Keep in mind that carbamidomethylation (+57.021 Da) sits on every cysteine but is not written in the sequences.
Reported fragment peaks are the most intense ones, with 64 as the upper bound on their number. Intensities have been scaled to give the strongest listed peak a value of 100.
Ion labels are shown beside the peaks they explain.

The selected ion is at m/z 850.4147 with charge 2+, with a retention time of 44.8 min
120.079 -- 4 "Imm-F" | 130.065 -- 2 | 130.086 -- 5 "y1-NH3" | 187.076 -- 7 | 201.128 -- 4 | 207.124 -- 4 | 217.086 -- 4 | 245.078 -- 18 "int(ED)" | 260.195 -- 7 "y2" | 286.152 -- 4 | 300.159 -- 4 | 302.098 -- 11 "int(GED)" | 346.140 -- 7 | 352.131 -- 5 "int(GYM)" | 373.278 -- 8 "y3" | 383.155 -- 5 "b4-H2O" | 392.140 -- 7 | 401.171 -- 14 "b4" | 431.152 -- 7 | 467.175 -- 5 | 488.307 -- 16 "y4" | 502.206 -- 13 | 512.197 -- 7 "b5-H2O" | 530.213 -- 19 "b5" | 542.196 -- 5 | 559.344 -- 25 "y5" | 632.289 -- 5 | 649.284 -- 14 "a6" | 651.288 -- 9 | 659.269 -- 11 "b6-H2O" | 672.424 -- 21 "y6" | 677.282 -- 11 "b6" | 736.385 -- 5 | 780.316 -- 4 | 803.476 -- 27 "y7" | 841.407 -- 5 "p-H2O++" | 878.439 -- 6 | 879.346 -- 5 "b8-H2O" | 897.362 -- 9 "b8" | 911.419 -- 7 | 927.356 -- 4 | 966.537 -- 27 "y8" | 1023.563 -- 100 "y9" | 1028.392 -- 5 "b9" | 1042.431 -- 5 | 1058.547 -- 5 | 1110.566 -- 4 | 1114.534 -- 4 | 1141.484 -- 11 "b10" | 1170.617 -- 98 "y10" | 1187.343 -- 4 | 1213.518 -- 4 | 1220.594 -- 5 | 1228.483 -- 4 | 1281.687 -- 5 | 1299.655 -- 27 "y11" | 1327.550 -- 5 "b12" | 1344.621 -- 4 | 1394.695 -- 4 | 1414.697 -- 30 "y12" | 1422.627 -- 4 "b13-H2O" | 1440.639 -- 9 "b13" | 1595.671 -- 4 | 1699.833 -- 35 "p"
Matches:
- VGEDEFGYMLADILK: confident
Modified residues: none | Formula: C77H118N16O25S | Monoisotopic mass: 1698.8175 Da | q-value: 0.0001 | Protein match: fructokinase (CEY00_Acc03525, A0A2R6RT38) | Protein positions: 66-80 | Organism: Actinidia chinensis | Measured neutral mass: 1698.815 Da | Order taken from the database: V1-E3, L14-K15

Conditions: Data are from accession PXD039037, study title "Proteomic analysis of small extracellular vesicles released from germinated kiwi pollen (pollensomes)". Origin (species): Actinidia chinensis. Recorded for this sample: material: extracellular vesicles from pollen; treatment: germinated pollen; medium: germination medium (10% sucrose, boric acid, calcium nitrate). The protease used was trypsin. Note that the instrument was TripleTOF 6600.